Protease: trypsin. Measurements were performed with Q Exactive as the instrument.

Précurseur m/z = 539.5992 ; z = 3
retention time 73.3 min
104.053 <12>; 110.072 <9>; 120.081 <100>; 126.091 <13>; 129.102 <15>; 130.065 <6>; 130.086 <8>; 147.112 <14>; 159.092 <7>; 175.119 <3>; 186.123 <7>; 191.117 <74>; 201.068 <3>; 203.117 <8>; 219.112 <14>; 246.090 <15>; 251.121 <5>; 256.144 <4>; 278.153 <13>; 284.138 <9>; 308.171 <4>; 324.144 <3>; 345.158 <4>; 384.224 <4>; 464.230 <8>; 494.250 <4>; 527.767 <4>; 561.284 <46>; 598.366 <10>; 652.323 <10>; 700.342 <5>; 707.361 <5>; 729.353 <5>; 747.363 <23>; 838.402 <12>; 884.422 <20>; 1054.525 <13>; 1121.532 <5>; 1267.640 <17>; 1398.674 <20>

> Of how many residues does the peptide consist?
12 residues in total.

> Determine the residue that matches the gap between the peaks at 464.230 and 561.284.
Gap 97.054: proline (P), residue mass 97.053.

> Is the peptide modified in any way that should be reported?
Yes, the peptide bears acetylation on K6.

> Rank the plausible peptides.
AFMNVK[+42.0106]HWPWMK (99%)

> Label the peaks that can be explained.
y1	147.112
y2	278.153
y3	464.230
y4	561.284
y5	747.363
y6	884.422
y7	1054.525
y7^2+	527.767
y9	1267.640
y10	1398.674
b2	219.112
y1-H2O	129.102
y1-NH3	130.086
a2	191.117
int(MN)	246.090
int(WP-CO)	256.144
int(WP)	284.138
int(K[+42.0106]H)	308.171
int(HW)	324.144
int(MNV)	345.158
int(NVK[+42.0106])	384.224
int(K[+42.0106]HW)	494.250
immonium M	104.053
immonium H	110.072
immonium F	120.081
immonium K(ac)-NH3	126.091
immonium W	159.092

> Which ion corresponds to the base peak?
That peak, m/z 120.081, is immonium F: the immonium ion of phenylalanine.

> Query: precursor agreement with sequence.
m/z calculated: 539.6003. Resulting error: -2.1 ppm.

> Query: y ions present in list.
y1, y2, y3, y4, y5, y6, y7, y9 and y10.